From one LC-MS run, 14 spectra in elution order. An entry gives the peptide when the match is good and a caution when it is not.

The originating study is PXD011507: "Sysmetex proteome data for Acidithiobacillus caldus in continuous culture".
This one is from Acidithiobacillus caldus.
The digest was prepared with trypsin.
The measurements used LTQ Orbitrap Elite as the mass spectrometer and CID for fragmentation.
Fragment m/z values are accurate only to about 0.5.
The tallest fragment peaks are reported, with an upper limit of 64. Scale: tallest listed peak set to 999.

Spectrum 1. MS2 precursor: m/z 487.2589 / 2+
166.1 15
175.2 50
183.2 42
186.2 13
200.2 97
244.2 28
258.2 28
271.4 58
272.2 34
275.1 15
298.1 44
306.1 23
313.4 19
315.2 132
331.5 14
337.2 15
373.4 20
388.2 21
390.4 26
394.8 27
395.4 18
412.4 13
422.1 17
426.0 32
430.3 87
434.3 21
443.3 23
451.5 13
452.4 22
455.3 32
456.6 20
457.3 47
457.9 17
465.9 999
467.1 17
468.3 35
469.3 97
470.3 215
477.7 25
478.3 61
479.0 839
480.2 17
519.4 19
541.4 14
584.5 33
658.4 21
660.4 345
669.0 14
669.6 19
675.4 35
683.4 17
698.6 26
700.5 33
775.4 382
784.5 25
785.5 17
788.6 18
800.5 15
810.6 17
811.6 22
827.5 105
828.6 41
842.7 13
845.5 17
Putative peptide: (carb)-AAIRENEK
Confidence: moderate
Peak annotations: 827.5 b7 | 430.3 y7^2+ | 478.3 parent-18^2+ | 828.6 b7 isotope | 675.4 y5 | 584.5 b5 | 455.3 b4 | 258.2 y2-18 | 394.8 y6^2+ | 390.4 y3 | 658.4 y5-17

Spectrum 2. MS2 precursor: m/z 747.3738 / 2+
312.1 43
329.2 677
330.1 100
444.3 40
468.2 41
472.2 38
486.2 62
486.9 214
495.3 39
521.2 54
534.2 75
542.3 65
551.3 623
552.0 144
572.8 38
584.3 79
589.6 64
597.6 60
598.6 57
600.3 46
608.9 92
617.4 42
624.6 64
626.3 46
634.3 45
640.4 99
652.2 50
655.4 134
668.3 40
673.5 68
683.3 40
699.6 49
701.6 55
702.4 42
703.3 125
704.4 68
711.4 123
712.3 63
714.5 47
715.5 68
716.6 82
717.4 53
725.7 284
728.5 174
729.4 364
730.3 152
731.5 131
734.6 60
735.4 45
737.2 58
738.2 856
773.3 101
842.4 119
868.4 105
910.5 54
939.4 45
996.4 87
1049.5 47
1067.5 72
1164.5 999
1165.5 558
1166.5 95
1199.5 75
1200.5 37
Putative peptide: YIDELMAGRDGPR at M+1
Confidence: high
Modified residues: none | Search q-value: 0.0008
Peak annotations: 1164.5 b10 | 738.2 parent-18^2+ | 329.2 y3 | 551.3 y10^2+ | 1165.5 b10 isotope | 486.9 y9^2+ | 728.5 y7 | 711.4 y7-17 | 842.4 y8-17 | 640.4 y6-17 | 608.9 y11^2+ | 1199.5 y11-17 | 712.3 y7-17 isotope | 521.2 b4 | 1049.5 b9 | 600.3 y5 | 634.3 b5 | 312.1 y3-17 | 444.3 y4 | 1200.5 y11-17 isotope

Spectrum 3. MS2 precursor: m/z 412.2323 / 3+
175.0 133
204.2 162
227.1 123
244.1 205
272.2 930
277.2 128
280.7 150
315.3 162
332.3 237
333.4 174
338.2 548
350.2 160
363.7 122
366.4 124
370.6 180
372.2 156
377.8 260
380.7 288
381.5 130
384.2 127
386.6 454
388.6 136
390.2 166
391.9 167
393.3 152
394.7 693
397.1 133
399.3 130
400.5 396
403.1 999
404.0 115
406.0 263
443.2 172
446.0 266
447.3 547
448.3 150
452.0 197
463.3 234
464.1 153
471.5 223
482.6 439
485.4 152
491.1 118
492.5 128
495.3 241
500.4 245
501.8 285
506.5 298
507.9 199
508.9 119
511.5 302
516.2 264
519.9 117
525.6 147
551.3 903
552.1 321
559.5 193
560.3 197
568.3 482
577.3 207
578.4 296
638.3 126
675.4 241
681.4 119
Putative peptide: VLHIPDLN(deam)QGK
Confidence: low
Close rivals: VLHIPDLNQ(deam)GK, very low
Peak annotations for the first candidate: 394.7 b7^2+ | 338.2 y6^2+ or b6^2+ | 447.3 y4 | 568.3 y10^2+ | 386.6 y7^2+ | 675.4 y6 or b6 | 332.3 y3 | 463.3 b4 | 560.3 y5 or b5 | 204.2 y2 | 350.2 b3 | 280.7 y5^2+ or b5^2+ | 448.3 y4 isotope

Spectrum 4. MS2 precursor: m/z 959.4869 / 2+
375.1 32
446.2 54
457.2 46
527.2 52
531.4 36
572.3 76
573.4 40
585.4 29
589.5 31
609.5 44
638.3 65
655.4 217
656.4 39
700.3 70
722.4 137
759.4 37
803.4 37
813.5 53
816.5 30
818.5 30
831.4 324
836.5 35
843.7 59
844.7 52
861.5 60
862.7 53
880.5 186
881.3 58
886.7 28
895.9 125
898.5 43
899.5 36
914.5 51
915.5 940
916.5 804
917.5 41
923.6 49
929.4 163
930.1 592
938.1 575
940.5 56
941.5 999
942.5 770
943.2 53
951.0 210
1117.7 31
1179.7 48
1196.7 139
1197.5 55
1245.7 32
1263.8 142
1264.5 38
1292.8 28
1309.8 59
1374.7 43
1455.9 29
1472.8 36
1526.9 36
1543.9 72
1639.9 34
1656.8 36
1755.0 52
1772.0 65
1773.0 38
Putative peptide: (carb)-DRVIQPTGNGDLYALDK
Confidence: moderate
Peak annotations: 655.4 b5 or b12^2+ | 880.5 y16^2+ | 1263.8 y12 | 1196.7 b11 | 722.4 y6 | 1543.9 b14 | 1772.0 b16 | 1309.8 b12 | 1197.5 b11 isotope | 446.2 y4 | 1755.0 b16-17 | 1179.7 b11-17 | 609.5 y5 | 1773.0 b16 isotope | 1472.8 b13 | 1526.9 b14-17 | 836.5 b7-17 | 1639.9 b15-17 | 1245.7 y12-18 | 1455.9 b13-17 | 1292.8 b12-17

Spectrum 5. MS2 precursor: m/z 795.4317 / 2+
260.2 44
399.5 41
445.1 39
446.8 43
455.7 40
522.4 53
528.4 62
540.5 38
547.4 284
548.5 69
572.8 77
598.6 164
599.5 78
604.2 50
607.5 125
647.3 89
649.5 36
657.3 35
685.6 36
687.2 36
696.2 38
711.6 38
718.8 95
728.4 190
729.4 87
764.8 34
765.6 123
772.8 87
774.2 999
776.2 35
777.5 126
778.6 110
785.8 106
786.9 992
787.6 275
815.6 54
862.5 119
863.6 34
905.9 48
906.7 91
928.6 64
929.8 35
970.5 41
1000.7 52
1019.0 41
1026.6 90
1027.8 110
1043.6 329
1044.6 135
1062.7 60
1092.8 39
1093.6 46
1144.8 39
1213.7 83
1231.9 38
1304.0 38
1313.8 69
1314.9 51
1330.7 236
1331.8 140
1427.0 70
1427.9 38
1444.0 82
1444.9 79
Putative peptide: (carb)-SRQIAESLDTSVIK
Confidence: moderate
Peak annotations: 1043.6 b9 | 547.4 y5 | 1330.7 b12 | 728.4 b6 | 1331.8 b12 isotope | 607.5 b11-18^2+ | 862.5 y8 | 1026.6 b9-17 | 729.4 b6 isotope | 1213.7 b11-18 | 1444.0 b13 | 1444.9 b13 isotope | 548.5 y5 isotope | 1313.8 b12-17 | 928.6 b8 | 528.4 b4 | 1062.7 y10 | 815.6 b7 | 1314.9 b12-17 isotope | 260.2 y2 | 929.8 b8 isotope | 863.6 y8 isotope

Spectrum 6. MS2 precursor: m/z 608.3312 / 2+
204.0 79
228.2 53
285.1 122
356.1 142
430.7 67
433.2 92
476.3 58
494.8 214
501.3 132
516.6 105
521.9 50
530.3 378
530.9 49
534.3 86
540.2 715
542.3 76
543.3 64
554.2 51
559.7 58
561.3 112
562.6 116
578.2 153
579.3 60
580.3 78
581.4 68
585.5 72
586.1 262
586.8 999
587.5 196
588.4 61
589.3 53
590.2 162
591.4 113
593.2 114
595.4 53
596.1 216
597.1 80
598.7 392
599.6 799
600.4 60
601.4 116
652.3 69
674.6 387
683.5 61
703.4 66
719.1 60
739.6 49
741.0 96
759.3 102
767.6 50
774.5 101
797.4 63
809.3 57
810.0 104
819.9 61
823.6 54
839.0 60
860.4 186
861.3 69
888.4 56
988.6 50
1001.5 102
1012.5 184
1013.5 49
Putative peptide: (carb)-LAGAWIKNDGK
Confidence: high
Modified residues: carbamylation on the N-terminus | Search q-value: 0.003
Peak annotations: 599.6 parent-18^2+ | 530.3 y10^2+ | 494.8 y9^2+ | 860.4 y7 | 1012.5 b9 | 356.1 b4 | 285.1 b3 | 561.3 y5 | 433.2 y4 | 204.0 y2 | 542.3 b5 | 861.3 y7 isotope | 430.7 y7^2+ | 228.2 b2 | 988.6 y9 | 1013.5 b9 isotope

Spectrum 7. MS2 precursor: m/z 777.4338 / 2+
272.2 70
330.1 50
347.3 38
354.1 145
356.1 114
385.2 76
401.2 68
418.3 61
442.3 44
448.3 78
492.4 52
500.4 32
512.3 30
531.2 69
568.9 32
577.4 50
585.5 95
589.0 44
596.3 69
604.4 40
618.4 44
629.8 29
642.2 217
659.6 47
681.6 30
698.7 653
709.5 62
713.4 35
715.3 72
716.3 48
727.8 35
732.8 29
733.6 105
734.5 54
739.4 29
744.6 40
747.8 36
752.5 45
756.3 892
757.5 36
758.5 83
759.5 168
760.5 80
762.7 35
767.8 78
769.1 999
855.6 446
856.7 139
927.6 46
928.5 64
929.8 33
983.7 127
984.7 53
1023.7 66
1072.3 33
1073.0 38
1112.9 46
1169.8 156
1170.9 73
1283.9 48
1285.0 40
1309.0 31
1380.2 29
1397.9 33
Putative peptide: (carb)-DILGEKPVQIAAEK
Confidence: high
Modified residues: carbamylation on the N-terminus | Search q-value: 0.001
Peak annotations: 698.7 y13^2+ | 855.6 y8 | 642.2 y12^2+ | 1169.8 y11 | 856.7 y8 isotope | 983.7 y9 | 585.5 y11^2+ | 758.5 y7 | 385.2 b3 | 1170.9 y11 isotope | 272.2 b2 | 401.2 y4-17 | 1023.7 b9 | 418.3 y4 | 984.7 y9 isotope | 492.4 y9^2+ | 659.6 y6 | 442.3 b4 | 347.3 y3

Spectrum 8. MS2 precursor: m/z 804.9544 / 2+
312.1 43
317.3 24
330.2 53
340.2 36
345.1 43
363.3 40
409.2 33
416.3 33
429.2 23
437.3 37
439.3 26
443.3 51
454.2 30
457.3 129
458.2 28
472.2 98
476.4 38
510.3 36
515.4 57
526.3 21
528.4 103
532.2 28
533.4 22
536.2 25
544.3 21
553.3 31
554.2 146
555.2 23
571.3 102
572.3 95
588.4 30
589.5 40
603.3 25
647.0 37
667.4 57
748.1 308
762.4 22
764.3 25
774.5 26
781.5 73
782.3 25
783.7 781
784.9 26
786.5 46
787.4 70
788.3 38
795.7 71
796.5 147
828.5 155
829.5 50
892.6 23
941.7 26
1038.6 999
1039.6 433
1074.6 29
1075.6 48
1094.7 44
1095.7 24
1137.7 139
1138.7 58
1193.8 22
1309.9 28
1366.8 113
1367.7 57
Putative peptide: (carb)-AKGGDVPLPTDVVVAK
Confidence: high
Modified residues: carbamylation on the N-terminus | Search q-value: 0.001
Peak annotations: 1038.6 y10 | 1039.6 y10 isotope | 748.1 y15^2+ | 828.5 y8 | 554.2 b6-17 | 1137.7 y11 | 1366.8 y14 | 571.3 b6 | 472.2 b5 | 781.5 b8 | 1138.7 y11 isotope | 1367.7 y14 isotope | 515.4 y5 | 829.5 y8 isotope | 340.2 b4-17 | 416.3 y4 | 553.3 b6-18 | 454.2 b5-18 | 941.7 y9 | 764.3 b8-17 | 782.3 b8 isotope | 317.3 y3 | 555.2 b6-17 isotope | 1193.8 b12

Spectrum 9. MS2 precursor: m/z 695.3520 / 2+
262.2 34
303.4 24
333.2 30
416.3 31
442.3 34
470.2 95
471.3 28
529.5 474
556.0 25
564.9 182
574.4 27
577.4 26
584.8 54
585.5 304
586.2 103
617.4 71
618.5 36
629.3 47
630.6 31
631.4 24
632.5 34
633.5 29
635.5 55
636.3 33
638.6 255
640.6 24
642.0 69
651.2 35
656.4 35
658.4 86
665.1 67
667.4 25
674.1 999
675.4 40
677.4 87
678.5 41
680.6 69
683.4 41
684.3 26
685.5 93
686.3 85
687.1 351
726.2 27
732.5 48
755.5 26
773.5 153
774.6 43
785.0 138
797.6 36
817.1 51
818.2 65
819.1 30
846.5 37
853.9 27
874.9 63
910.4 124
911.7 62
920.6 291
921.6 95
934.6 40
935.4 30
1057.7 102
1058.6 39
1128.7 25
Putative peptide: (carb)-AFAHFDELLQR
Confidence: high
Modified residues: carbamylation on the N-terminus | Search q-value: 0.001
Peak annotations: 529.5 y4 | 920.6 y7 | 638.6 y10^2+ | 564.9 y9^2+ | 773.5 y6 | 1057.7 y8 | 921.6 y7 isotope | 470.2 b4 | 658.4 y5 | 617.4 b5 | 732.5 b6 | 774.6 y6 isotope | 1058.6 y8 isotope | 618.5 b5 isotope | 262.2 b2 | 442.3 a4 | 416.3 y3 | 333.2 b3 | 471.3 b4 isotope | 755.5 y6-18 | 1128.7 y9 | 303.4 y2

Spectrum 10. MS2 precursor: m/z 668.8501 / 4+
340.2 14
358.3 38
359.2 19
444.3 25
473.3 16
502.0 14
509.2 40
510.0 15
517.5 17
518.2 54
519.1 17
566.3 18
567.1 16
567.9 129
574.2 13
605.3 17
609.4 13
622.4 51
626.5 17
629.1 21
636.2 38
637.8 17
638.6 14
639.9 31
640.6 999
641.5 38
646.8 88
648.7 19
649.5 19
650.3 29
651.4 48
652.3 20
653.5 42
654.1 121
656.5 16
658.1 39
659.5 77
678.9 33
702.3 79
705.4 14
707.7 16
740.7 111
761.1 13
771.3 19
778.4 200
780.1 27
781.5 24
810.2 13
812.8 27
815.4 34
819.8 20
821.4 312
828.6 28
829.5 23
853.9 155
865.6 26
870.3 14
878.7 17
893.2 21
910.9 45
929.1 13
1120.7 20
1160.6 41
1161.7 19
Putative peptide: LPELDADFARELGIEDGDVATLRR at M+1
Confidence: very high
Modified residues: none | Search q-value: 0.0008
Peak annotations: 821.4 y22^3+ | 778.4 y21^3+ | 853.9 y23^3+ | 740.7 y20^3+ | 651.4 y12^2+ | 358.3 y6^2+ | 893.2 b16^2+

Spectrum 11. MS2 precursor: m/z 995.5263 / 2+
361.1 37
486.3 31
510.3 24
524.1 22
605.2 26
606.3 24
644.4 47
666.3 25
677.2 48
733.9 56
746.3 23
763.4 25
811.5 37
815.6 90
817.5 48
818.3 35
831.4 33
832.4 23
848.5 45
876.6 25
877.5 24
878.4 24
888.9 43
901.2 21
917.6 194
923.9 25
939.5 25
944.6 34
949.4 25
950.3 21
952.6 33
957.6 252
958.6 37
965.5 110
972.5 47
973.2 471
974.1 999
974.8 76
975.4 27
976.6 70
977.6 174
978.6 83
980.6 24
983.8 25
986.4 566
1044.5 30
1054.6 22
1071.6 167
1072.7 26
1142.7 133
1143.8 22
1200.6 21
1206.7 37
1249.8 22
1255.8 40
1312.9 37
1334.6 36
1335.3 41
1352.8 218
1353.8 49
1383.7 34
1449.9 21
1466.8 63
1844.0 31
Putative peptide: (carb)-LGFYNPIANPSELRIDK
Confidence: high
Modified residues: carbamylation on the N-terminus | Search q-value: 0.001
Peak annotations: 986.4 parent-18^2+ | 957.6 y8 | 1352.8 y12 | 917.6 y16^2+ | 1071.6 y9 | 1142.7 y10 | 815.6 y14^2+ | 1466.8 y13 | 733.9 y13^2+ | 1353.8 y12 isotope | 677.2 y12^2+ | 644.4 y5 | 848.5 b7 | 888.9 y15^2+ | 1255.8 y11 | 361.1 b3 | 958.6 y8 isotope | 831.4 b7-17 | 1844.0 b16 | 1072.7 y9 isotope | 939.5 y8-18 | 1054.6 y9-17 | 1143.8 y10 isotope | 1200.6 b11-17

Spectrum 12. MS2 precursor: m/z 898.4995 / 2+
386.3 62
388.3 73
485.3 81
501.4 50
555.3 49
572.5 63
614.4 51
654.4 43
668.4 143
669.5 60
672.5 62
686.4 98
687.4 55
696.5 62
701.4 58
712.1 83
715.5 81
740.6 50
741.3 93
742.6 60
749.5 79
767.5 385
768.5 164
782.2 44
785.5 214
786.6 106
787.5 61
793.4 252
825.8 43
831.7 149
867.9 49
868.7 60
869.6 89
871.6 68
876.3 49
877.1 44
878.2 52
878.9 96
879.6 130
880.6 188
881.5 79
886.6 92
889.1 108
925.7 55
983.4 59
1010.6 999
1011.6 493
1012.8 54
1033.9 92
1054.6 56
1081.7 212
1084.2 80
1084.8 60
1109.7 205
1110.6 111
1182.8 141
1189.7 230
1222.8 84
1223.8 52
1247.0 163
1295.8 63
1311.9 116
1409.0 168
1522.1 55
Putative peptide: (carb)-GDLGVETPIEGIAILQK
Confidence: high
Modified residues: carbamylation on the N-terminus | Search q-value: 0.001
Peak annotations: 1081.7 y10 | 1409.0 b14 | 668.4 y6-17 | 1182.8 y11 | 1311.9 y12 | 715.5 b7 | 485.3 b5 | 388.3 y3 | 871.6 y8 | 572.5 y5 | 1295.8 b13 | 386.3 b4 | 669.5 y6-17 isotope | 742.6 y7 | 1054.6 b10 | 925.7 b9 | 1522.1 b15 | 614.4 b6 | 501.4 y4 | 555.3 y5-17

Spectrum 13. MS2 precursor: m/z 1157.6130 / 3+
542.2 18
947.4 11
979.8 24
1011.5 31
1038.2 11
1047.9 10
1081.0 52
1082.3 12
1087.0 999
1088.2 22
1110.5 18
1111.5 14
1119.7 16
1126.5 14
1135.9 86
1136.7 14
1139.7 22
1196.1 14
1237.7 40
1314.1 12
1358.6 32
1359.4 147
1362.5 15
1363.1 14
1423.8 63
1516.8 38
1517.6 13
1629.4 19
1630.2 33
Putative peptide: LVPEWEPTQILAAVAEVRDHSGGN(deam)EAQLQALK
Confidence: very low
Close rivals: LVPEWEPTQILAAVAEVRDHSGGNEAQ(deam)LQALK, very low; LVPEWEPTQILAAVAEVRDHSGGNEAQLQ(deam)ALK, very low; LVPEWEPTQ(deam)ILAAVAEVRDHSGGNEAQLQALK, very low
Peak annotations for the first candidate: 1087.0 y30^3+ | 1359.4 y26^2+ | 1423.8 y27^2+ | 1081.0 y30-18^3+ | 1516.8 y28^2+ | 1630.2 y30^2+ | 1011.5 y28^3+ | 1139.7 y22^2+

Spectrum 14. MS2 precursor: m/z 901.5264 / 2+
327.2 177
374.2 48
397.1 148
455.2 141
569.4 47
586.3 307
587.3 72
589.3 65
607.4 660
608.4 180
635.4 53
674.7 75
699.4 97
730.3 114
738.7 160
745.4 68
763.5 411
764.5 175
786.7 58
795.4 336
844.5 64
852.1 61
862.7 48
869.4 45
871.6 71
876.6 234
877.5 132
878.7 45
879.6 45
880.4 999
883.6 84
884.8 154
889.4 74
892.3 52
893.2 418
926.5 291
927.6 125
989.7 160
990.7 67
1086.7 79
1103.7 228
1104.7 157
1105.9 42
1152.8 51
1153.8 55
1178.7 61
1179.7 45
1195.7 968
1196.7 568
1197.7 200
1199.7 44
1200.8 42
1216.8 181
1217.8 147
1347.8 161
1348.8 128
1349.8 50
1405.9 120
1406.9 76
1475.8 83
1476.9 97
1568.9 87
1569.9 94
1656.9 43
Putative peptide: (carb)-GIIQMLNLLRPIYSK
Confidence: high
Modified residues: carbamylation on the N-terminus | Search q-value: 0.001
Peak annotations: 1195.7 b10 | 607.4 y5 | 1196.7 b10 isotope | 763.5 y6 | 795.4 b7-18 or y13^2+ | 586.3 b5 | 926.5 b8 | 876.6 y7 | 1103.7 y9 | 1216.8 y10 | 608.4 y5 isotope | 327.2 b3 | 764.5 y6 isotope | 1347.8 y11 | 989.7 y8 | 738.7 y12^2+ | 1104.7 y9 isotope | 397.1 y3 | 1217.8 y10 isotope | 455.2 b4 | 877.5 y7 isotope | 1348.8 y11 isotope | 927.6 b8 isotope | 1405.9 b12 | 699.4 b6 | 1569.9 b13 isotope | 1568.9 b13 | 1475.8 y12 | 1086.7 y9-17 | 1406.9 b12 isotope | 587.3 b5 isotope | 745.4 y6-18 | 990.7 y8 isotope | 589.3 y5-18 | 1178.7 b10-17 | 569.4 b5-17 | 1179.7 b10-17 isotope | 1199.7 y10-17 | 1200.8 y10-17 isotope